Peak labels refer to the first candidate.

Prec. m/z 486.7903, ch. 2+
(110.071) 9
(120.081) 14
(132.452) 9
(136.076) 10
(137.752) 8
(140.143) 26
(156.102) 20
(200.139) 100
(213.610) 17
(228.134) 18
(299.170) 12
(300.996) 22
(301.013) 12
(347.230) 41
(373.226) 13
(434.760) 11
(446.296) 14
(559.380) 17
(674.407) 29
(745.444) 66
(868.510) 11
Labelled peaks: 347.230 = y2, 446.296 = y3, 559.380 = y4, 674.407 = y5, 745.444 = y6, 373.226 = y6²⁺, 228.134 = b2, 299.170 = b3, 200.139 = a2
Interpretation: NLADLVKK[+72.0211] - low / NLADLVK[+72.0211]K - low
Observed mass: 971.566 Da

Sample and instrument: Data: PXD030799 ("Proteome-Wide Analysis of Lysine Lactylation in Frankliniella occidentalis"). This one is from Frankliniella sp. BIOUG14947-G11. Survey of lysine lactylation across the proteome of the western flower thrips, a vector of plant viruses. Whole thrips proteins were digested and lactylated peptides were enriched with an anti-lactyllysine antibody; there are no experimental groups. Sample details: material: whole insect; extract: anti-lactyllysine immunoaffinity enrichment. Digested with trypsin. MS/MS on Q Exactive HF, fragmentation by HCD.